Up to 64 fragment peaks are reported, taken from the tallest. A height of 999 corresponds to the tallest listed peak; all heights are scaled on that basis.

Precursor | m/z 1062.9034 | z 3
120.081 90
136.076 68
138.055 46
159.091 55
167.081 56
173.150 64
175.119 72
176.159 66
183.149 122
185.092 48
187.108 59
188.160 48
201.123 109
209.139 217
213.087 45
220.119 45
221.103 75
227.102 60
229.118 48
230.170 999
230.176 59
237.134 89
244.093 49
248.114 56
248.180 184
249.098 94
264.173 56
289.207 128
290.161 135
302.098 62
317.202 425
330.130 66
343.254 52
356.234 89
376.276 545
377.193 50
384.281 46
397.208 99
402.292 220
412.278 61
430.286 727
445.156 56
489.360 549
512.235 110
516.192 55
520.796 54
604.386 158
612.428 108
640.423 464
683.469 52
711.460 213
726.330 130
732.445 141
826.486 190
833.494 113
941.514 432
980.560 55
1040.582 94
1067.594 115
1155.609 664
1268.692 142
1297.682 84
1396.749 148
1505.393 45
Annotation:
| m/z | ion |
|---|---|
| 376.276 | y1 +K[+229.1629] |
| 489.360 | y2 +L |
| 604.386 | y3 +D |
| 732.445 | y5 +GA |
| 833.494 | y6 +T |
| 980.560 | y7 +F |
| 1067.594 | y8 +S |
| 1297.682 | y10 +TE |
| 317.202 | b1 +[+229.1629]-S |
| 430.286 | b2 +L |
| 640.423 | b4 +PL |
| 711.460 | b5 +A |
| 826.486 | b6 +D |
| 941.514 | b7 +D |
| 1040.582 | b8 +V |
| 1155.609 | b9 +D |
| 1268.692 | b10 +L |
| 1396.749 | b11 +Q |
| 412.278 | b2-18 |
| 289.207 | a1 |
| 402.292 | a2 |
| 612.428 | a4 |
| 683.469 | a5 |
| 187.108 | internal SV |
| 201.123 | internal VT |
| 209.139 | internal HV-28 |
| 229.118 | internal DL |
| 237.134 | internal HV |
| 244.093 | internal GAD |
| 302.098 | internal ADD |
| 330.130 | internal DDV |
| 397.208 | internal PLAD |
| 445.156 | internal DDVD |
| 512.235 | internal PLADD |
| 120.081 | imm(F) |
| 230.170 | intact tag |
Putative IDs: {"[+229.1629]-SLPLADDVDLQHVASVTESFTGADLK[+229.1629]": "99%"}
Modified residues: a TMT 6/10/11-plex tag on the N-terminus and a TMT 6/10/11-plex tag on K26; Precursor mass error: +0.7 ppm; Matched intensity: 80%; Protein: Peroxisomal ATPase PEX1 (Pex1, D3ZZB2); Location: 1023-1048; Order taken from the database: P3-L4, H12-V16, T17-E18, G22-A23

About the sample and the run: The sample is from Rattus norvegicus. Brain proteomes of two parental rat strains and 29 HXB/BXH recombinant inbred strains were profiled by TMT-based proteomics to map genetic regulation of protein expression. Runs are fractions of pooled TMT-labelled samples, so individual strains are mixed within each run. Recorded for this sample: material: whole brain. Protease: trypsin. Instrument: Orbitrap Fusion, HCD.